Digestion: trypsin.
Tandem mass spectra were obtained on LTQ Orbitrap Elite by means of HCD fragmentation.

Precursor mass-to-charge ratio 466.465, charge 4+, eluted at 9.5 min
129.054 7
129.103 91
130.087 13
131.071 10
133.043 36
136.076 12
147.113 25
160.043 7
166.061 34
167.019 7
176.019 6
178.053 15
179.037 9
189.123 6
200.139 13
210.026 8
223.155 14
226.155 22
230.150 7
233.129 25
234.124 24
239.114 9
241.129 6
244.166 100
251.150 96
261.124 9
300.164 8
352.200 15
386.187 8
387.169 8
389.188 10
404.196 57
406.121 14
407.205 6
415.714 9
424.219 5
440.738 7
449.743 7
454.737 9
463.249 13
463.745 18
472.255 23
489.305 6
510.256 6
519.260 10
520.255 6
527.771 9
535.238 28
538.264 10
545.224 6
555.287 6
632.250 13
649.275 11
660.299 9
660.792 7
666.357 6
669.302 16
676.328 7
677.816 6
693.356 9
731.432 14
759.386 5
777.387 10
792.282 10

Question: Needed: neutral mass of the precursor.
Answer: Evaluating 4 × (m/z − 1.00728) gives 1861.831 Da.

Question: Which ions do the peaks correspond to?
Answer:
- 147.11: y1 +K
- 244.17: y2 +P
- 404.20: y3 +C[Carbamidomethyl]
- 535.24: y4 +M
- 649.28: y5 +N
- 251.15: b2 +IH
- 352.20: b3 +T
- 538.26: b5 +GE
- 666.36: b6 +K
- 463.75: b8++ +PY
- 527.77: b9++ +Q
- 129.10: y1-H2O
- 130.09: y1-NH3
- 226.16: y2-H2O
- 386.19: y3-H2O
- 387.17: y3-NH3
- 632.25: y5-NH3
- 792.28: y6-NH3
- 520.26: b5-H2O
- 454.74: b8-H2O++
- 519.26: b9-NH3++
- 223.16: a2
- 233.13: PY-CO internal
- 239.11: HT internal
- 261.12: PY internal
- 406.12: C[Carbamidomethyl]NM internal
- 133.04: imm C(cam)
- 136.08: imm Y

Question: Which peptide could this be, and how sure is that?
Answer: {"IHTGEKPYQC[Carbamidomethyl]NMC[Carbamidomethyl]PK": "99%"}

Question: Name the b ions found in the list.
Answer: b2, b3, b5, b6, b8 and b9.

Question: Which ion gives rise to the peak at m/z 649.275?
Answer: m/z 649.275 is assigned as y5, that is, the last 5 residues (NMCPK), charge 1+.

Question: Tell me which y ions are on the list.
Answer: y1, y2, y3, y4 and y5.